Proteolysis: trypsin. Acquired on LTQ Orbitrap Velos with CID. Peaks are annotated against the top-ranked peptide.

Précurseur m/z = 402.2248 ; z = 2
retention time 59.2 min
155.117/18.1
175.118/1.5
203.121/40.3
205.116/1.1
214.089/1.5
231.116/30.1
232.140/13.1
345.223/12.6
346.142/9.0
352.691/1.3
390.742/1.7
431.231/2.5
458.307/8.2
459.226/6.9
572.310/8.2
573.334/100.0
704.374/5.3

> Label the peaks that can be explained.
175.118 y1 +R, 232.140 y2 +G, 345.223 y3 +L, 458.307 y4 +L, 573.334 y5 +D, 704.374 y6 +M, 352.691 y6²⁺, 231.116 b2 +VM, 346.142 b3 +D, 459.226 b4 +L, 572.310 b5 +L, 203.121 a2, 431.231 a4

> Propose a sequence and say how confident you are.
VMDLLGR (confidence 0.99)